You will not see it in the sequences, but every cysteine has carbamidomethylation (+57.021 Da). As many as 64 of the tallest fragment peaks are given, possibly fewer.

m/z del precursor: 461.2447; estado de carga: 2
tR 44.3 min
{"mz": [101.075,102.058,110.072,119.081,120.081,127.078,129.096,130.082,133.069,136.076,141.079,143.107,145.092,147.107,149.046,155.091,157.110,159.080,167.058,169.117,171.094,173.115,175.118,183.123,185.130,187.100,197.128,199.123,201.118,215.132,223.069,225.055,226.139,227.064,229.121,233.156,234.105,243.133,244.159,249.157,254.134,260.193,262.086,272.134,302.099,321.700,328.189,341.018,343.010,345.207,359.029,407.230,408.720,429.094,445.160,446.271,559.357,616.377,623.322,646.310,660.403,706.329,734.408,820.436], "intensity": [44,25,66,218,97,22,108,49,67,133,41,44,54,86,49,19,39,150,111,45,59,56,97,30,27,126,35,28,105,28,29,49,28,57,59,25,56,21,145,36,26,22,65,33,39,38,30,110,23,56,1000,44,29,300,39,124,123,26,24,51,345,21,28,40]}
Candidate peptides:
  TCTLTGLR (0.99)
Chemical formula: C37H68N12O13S
Precursor mass error: -0.1 ppm
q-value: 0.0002
Cleavage: one end was not made by the enzyme
What each peak is:
- 175.118: y1
- 446.271: y4
- 559.357: y5
- 660.403: y6
- 820.436: y7
- 262.086: b2
- 157.110: y1-H2O
- 321.700: y6-H2O^2

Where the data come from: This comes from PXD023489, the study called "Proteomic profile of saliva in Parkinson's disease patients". This sample is of Homo sapiens origin. Recorded for this sample: material: saliva. Proteins were digested with trypsin. Mass spectrometer: Q Exactive.